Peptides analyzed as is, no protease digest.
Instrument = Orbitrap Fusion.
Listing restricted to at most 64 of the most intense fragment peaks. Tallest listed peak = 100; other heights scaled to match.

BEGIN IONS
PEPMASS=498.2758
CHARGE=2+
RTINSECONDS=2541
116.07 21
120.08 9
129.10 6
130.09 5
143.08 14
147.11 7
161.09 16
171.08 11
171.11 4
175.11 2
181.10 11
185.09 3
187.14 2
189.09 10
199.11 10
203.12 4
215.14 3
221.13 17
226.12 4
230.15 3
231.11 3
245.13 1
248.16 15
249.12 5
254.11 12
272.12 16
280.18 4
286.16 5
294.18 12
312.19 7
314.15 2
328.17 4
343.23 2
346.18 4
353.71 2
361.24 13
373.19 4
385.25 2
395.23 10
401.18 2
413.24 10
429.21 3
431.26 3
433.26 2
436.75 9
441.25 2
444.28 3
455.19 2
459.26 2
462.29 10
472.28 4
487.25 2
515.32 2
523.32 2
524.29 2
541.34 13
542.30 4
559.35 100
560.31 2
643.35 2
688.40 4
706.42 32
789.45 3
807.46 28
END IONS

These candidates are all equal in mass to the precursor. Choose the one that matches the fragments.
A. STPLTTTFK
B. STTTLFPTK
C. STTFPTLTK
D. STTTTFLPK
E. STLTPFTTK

Select C (STTFPTLTK). Matched fragment ions of the b and y series: 5 for A, 6 for B, 10 for C, 5 for D and 4 for E.

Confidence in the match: 99%
Identified fragments:
120.08: F immonium
129.10: y1-H2O
130.09: y1-NH3
147.11: y1
161.09: a2
171.08: b2-H2O
171.11: internal PT-CO
181.10: internal PT-H2O
187.14: internal TL-CO
189.09: b2
199.11: internal PT
215.14: internal TL
221.13: internal TF-CO
230.15: y2-H2O
231.11: internal TF-H2O
245.13: internal FP
248.16: y2
249.12: internal TF
272.12: b3-H2O
280.18: y5²⁺
294.18: internal PTL-H2O
312.19: internal PTL
328.17: internal TFP-H2O
343.23: y3-H2O
346.18: internal TFP
353.71: y6²⁺
361.24: y3
395.23: y7-H2O²⁺
413.24: internal PTLT
444.28: y4-H2O
459.26: internal FPTL
462.29: y4
541.34: y5-H2O
559.35: y5
688.40: y6-H2O
706.42: y6
789.45: y7-H2O
807.46: y7